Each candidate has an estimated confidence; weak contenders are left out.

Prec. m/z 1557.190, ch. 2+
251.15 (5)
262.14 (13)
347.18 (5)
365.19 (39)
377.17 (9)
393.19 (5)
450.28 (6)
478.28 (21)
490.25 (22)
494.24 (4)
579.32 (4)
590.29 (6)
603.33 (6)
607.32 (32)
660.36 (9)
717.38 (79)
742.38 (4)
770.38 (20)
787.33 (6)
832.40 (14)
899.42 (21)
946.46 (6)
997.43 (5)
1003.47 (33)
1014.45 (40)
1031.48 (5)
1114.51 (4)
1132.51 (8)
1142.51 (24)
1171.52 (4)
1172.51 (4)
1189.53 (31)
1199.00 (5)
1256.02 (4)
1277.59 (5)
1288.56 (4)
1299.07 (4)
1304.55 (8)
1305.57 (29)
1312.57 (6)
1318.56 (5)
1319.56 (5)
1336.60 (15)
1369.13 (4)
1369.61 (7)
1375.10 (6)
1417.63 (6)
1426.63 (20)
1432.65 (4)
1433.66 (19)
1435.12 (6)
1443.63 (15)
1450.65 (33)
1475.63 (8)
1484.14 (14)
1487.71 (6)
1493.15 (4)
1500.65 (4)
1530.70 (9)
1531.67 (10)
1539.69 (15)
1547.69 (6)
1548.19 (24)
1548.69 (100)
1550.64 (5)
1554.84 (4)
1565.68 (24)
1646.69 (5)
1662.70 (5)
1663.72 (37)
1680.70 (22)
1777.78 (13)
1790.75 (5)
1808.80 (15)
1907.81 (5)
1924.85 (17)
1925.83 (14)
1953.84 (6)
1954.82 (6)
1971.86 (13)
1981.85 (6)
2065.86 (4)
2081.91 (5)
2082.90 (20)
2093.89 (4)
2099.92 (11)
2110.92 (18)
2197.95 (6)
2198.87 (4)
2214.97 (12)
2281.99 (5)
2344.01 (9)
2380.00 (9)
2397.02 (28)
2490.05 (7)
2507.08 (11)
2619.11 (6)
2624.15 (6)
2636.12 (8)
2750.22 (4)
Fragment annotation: y2 +DK at 262.14, y3 +D at 377.17, y4 +L at 490.25, y5 +I at 603.33, y6 +G at 660.36, y7 +G at 717.38, y8 +D at 832.40, y9 +N at 946.46, y10 +G at 1003.47, y11 +E at 1132.51, y12 +G at 1189.53, y13 +F at 1336.60, y14 +N at 1450.65, y15 +D at 1565.68, y16 +D at 1680.70, y17 +K at 1808.80, y18 +Y at 1971.86, y19 +Q at 2099.92, y20 +D at 2214.97, y21 +E at 2344.01, y21^2 at 1172.51, y22 +Y at 2507.08, y23 +E at 2636.12, y23^2 at 1318.56, y24^2 +L at 1375.10, y25^2 +H at 1443.63, y26^2 +N at 1500.65, b3 +INH at 365.19, b4 +L at 478.28, b5 +E at 607.32, b6 +Y at 770.38, b7 +E at 899.42, b8 +D at 1014.45, b9 +Q at 1142.51, b10 +Y at 1305.57, b11 +K at 1433.66, b12 +D at 1548.69, b13 +D at 1663.72, b14 +N at 1777.78, b15 +F at 1924.85, b16 +G at 1981.85, b17 +E at 2110.92, b19 +GN at 2281.99, b20 +D at 2397.02, b20^2 at 1199.00, b22^2 +GG at 1256.02, b23 +I at 2624.15, b23^2 at 1312.57, b25^2 +LD at 1426.63, b26^2 +D at 1484.14, y11-18 at 1114.51, y12-18 at 1171.52, y13-17 at 1319.56, y14-18 at 1432.65, y16-18 at 1662.70, y18-18 at 1953.84, y18-17 at 1954.82, y19-18 at 2081.91, y19-17 at 2082.90, y20-17 at 2197.95, y22-17 at 2490.05, y23-17 at 2619.11, y25-17^2 at 1435.12, b3-18 at 347.18, b5-17 at 590.29, b8-17 at 997.43, b10-17 at 1288.56, b12-18 at 1530.70, b12-17 at 1531.67, b13-17 at 1646.69, b15-17 at 1907.81, b17-17 at 2093.89, b20-17 at 2380.00, b25-18^2 at 1417.63, b26-17^2 at 1475.63, a4 at 450.28, a5 at 579.32, a10 at 1277.59, prec-18^2 at 1548.19, HL internal at 251.15, NHLE internal at 494.24
Suggested sequence: INHLEYEDQYKDDNFGEGNDGGILDDK
Conf.: high
Chemical formula: C133H193N35O52
Share of listed intensity explained: 91%
Bond coverage: 26 of 26
From protein: Double-strand-break repair protein rad21 homolog (RAD21, O60216)
Location: 206-232
Residues the ladder does not order: none

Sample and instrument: Material from Homo sapiens was analysed. Whole cell lysates pulled down with anti-Flag affinity gel; eluates run on SDS-PAGE, Coomassie-stained, all bands excised and in-gel digested; LC-MS/MS on Q Exactive HF; proteins searched against human UniProt at 1% FDR. Recorded for this sample: material: cells; extract: anti-Flag immunoprecipitation. The peptides result from digestion with trypsin. MS2 spectra: HCD, acquired on Q Exactive HF.